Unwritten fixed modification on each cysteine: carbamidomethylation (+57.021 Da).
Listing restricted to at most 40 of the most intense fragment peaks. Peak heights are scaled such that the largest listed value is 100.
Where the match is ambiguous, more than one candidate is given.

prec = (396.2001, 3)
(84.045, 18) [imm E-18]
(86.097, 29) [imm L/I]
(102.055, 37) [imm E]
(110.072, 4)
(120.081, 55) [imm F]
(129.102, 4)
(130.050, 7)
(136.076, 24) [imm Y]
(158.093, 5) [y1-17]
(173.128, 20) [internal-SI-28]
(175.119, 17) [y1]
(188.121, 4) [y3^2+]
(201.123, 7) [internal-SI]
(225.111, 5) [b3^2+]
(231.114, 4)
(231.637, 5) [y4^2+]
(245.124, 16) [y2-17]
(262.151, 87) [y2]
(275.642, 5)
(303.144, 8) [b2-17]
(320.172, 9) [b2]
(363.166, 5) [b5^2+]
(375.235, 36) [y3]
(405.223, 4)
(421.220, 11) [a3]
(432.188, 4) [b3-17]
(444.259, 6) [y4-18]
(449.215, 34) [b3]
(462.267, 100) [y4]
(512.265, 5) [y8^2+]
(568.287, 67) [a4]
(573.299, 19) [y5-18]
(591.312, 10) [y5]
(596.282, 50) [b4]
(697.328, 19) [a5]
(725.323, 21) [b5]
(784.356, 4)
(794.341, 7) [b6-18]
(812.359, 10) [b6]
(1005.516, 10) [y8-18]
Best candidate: YREFESISR (very high, 99%)
Theoretical neutral mass: 1185.5778 Da | Error: +0.5 ppm | Matched intensity: 96% | Bond coverage: 8 of 8 | Order not fixed by the main ion series: none

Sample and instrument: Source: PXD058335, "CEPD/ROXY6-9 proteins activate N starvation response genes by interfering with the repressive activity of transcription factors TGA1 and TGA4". Organism of origin: Arabidopsis thaliana. Experimental condition: strain: Col-0; material: root; treatment: biotin 150 µM, 1 h; extract: streptavidin pull-down of biotinylated proteins. Proteolysis was carried out with trypsin. Spectra from Q Exactive HF. The peak lists were processed by MaxQuant, which moves fragments of known charge to their 1+ m/z.